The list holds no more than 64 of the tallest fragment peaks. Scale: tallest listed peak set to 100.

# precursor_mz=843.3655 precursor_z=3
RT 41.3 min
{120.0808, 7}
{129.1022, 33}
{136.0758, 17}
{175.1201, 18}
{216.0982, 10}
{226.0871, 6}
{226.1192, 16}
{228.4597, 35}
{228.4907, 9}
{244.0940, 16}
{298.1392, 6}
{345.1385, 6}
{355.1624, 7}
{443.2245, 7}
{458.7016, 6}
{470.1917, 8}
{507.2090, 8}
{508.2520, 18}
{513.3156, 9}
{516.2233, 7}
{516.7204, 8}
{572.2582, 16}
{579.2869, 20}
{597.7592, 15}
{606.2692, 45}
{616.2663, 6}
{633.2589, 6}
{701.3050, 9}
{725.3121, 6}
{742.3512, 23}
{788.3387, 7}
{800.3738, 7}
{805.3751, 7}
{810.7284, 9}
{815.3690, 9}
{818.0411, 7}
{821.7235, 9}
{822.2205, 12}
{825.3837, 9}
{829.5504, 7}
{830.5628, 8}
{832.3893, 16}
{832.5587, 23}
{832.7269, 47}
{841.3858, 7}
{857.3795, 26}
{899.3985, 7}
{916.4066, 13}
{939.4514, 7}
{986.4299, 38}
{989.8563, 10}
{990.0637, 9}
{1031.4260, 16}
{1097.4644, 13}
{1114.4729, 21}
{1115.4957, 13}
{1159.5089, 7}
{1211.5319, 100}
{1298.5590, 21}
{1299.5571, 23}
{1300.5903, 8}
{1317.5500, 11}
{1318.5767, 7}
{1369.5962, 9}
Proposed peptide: NEKAEENTDQASPQEDYAGFER
Chance of being right: 99%
Modified residues: none; Chemical formula: C104H154N30O44; Error: +0.5 ppm; Matched intensity: 63%; Backbone bonds with an ion: 18 of 21; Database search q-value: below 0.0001; Protein's organism: Homo sapiens; Measured neutral mass: 2527.075 Da; Residues whose order the peaks leave open: N1-E2, K3-A4, F20-E21
Assignments: 1211.53 = y10; 606.27 = y10^2+; 986.43 = y8; 857.38 = y7; 1299.56 = b12-H2O; 742.35 = y6; 1298.56 = y11; 1114.47 = y9; 579.29 = y5; 508.25 = y4; 175.12 = y1; 136.08 = imm. Y; 1031.43 = b9; 226.12 = y3^2+; 244.09 = b2; 572.26 = b5; 597.76 = y10-NH3^2+; 1097.46 = y9-NH3; 916.41 = b8; 1317.55 = b12; 216.10 = a2; 1369.60 = y12; 815.37 = b7; 701.31 = b6; 507.21 = b9-H2O^2+; 516.72 = b9^2+ isotope; 443.22 = b4; 1159.51 = b10; 516.22 = b9^2+; 355.16 = b3-NH3; 120.08 = imm. F; 725.31 = y6-NH3; 458.70 = b8^2+; 345.14 = int ENT

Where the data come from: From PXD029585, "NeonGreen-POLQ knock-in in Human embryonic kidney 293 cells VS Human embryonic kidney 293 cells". The origin of the sample is Homo sapiens. Digest: trypsin. Instrument used: Orbitrap Exploris 480. Fragmentation used: HCD.